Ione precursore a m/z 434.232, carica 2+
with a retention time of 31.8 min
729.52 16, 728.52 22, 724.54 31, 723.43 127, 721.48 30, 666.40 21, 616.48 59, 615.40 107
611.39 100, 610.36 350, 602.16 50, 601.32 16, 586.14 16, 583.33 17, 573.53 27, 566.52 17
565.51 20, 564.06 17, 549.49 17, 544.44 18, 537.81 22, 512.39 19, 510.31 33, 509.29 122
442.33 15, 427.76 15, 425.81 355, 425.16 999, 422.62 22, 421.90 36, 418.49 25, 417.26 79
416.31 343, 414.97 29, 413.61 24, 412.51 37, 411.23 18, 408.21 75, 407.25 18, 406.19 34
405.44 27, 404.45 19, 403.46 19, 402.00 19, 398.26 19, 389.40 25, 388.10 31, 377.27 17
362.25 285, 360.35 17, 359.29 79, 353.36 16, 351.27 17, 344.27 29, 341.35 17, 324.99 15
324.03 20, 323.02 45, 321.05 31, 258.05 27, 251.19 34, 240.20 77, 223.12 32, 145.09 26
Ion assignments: b2 (145.09) | b3-H2O (240.20) | b4 (359.29) | b4 isotope (360.35) | y7++ (362.25) | y4 (408.21) | p-H2O++ (425.16) | y5 (509.29) | y5 isotope (510.31) | y6 (610.36) | y6 isotope (611.39) | b8 (721.48) | y7 (723.43) | y7 isotope (724.54)
Candidates:
  GSLTTGGFK, very high
Modified residues: none
Chemical formula: C38H62N10O13
Theoretical neutral mass: 866.4498 Da
Matched intensity: 54%
Bond coverage: 5 of 8
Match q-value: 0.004
Order not fixed by the main ion series: G1-S2, G6-F8

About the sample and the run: The sample derives from Clostridioides difficile 050-P50-2011. The sample: material: cells (cytoplasmic proteome); genotype: wild type; treatment: high iron; dose: 15 µM iron; time: exponential growth phase; medium: Clostridium difficile minimal medium (CDMM). The digest was prepared with trypsin. Acquired on LTQ Orbitrap Elite with CID. Fragment tolerance: 0.5 m/z.